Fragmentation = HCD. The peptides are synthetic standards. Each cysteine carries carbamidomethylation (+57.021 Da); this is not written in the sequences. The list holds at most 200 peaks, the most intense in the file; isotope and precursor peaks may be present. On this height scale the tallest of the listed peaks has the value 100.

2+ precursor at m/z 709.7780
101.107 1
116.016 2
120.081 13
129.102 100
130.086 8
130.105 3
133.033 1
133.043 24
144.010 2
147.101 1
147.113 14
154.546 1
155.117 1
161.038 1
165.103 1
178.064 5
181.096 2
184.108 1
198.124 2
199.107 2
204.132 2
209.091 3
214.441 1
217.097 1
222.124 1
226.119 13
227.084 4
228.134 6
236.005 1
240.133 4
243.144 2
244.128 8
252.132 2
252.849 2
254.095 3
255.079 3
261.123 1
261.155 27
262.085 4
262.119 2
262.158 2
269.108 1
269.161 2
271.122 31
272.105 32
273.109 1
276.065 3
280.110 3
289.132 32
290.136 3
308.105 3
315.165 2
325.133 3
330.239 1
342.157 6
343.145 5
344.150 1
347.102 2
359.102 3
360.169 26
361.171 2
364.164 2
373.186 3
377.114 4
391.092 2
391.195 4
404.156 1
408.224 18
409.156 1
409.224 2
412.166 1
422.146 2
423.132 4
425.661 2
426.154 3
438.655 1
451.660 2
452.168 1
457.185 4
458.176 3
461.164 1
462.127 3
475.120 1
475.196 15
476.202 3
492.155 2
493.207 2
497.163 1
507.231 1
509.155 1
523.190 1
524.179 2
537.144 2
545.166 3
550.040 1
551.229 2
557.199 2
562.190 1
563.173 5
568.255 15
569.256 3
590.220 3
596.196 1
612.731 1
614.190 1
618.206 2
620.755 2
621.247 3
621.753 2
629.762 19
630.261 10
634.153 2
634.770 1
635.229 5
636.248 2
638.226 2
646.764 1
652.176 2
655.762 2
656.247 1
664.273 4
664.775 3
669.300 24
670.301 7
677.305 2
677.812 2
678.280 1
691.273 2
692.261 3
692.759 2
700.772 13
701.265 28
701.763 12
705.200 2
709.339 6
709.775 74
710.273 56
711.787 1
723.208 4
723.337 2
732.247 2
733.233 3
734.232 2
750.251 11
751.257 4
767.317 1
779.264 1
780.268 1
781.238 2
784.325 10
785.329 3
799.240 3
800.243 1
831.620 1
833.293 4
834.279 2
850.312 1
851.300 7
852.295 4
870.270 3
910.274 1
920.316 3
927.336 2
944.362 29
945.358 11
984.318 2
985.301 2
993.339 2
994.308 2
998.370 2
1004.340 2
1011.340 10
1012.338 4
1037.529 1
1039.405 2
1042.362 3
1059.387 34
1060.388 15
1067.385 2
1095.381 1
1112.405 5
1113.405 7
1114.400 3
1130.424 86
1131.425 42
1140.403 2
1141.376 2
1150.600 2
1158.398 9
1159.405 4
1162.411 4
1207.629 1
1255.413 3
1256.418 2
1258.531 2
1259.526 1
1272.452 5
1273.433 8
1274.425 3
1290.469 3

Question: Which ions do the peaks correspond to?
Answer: [(147.113, "y1"), (261.155, "y2"), (408.224, "y3"), (568.255, "y4"), (669.300, "y5"), (784.325, "y6"), (944.362, "y7"), (1059.387, "y8"), (1130.424, "y9"), (629.762, "y10^2"), (289.132, "b2"), (360.169, "b3"), (475.196, "b4"), (635.229, "b5"), (750.251, "b6"), (851.300, "b7"), (426.154, "b7^2"), (1011.340, "b8"), (1158.398, "b9"), (1272.452, "b10"), (129.102, "y1-H2O"), (130.086, "y1-NH3"), (243.144, "y2-H2O"), (244.128, "y2-NH3"), (391.195, "y3-NH3"), (551.229, "y4-NH3"), (927.336, "y7-NH3"), (1042.362, "y8-NH3"), (1112.405, "y9-H2O"), (1113.405, "y9-NH3"), (557.199, "y9-NH3^2"), (620.755, "y10-H2O^2"), (621.247, "y10-NH3^2"), (271.122, "b2-H2O"), (272.105, "b2-NH3"), (342.157, "b3-H2O"), (343.145, "b3-NH3"), (457.185, "b4-H2O"), (618.206, "b5-NH3"), (732.247, "b6-H2O"), (733.233, "b6-NH3"), (833.293, "b7-H2O"), (834.279, "b7-NH3"), (994.308, "b8-NH3"), (497.163, "b8-H2O^2"), (1141.376, "b9-NH3"), (1255.413, "b10-NH3"), (133.043, "a1"), (700.772, "precursor-H2O^2"), (701.265, "precursor-NH3^2"), (709.775, "precursor^2"), (262.085, "int(TC)"), (262.119, "int(FN)"), (276.065, "int(DC)"), (280.110, "int(CF-CO)"), (308.105, "int(CF)"), (315.165, "int(KAD)"), (347.102, "int(ADC)"), (359.102, "int(CDT-H2O)"), (377.114, "int(CDT)"), (391.092, "int(DCD)"), (409.156, "int(TCF)"), (422.146, "int(CFN)"), (462.127, "int(ADCD)"), (524.179, "int(DTCF)"), (537.144, "int(CDTC)"), (101.107, "imm(K)"), (120.081, "imm(F)"), (130.105, "y1-H2O isotope"), (262.158, "y2 isotope"), (273.109, "b2-NH3 isotope"), (290.136, "b2 isotope"), (344.150, "b3-NH3 isotope"), (361.171, "b3 isotope"), (409.224, "y3 isotope"), (476.202, "b4 isotope"), (569.256, "y4 isotope"), (621.753, "y10-NH3^2 isotope"), (630.261, "y10^2 isotope"), (670.301, "y5 isotope"), (701.763, "precursor-NH3^2 isotope"), (710.273, "precursor^2 isotope"), (734.232, "b6-NH3 isotope"), (751.257, "b6 isotope"), (785.329, "y6 isotope"), (945.358, "y7 isotope"), (1012.338, "b8 isotope"), (1060.388, "y8 isotope"), (1114.400, "y9-NH3 isotope"), (1131.425, "y9 isotope"), (1159.405, "b9 isotope"), (1256.418, "b10-NH3 isotope")]

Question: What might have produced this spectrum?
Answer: CKADCDTCFNK (0.99)

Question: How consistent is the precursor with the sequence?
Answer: Since the calculated m/z is 709.7785, the error works out to -0.7 ppm.

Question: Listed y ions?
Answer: y1, y2, y3, y4, y5, y6, y7, y8, y9 and y10.

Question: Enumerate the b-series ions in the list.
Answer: b2, b3, b4, b5, b6, b7, b8, b9 and b10.

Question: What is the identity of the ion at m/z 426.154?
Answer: The peak at m/z 426.154 is assigned to b7^2, which represents the first 7 residues (CKADCDT), charge 2+.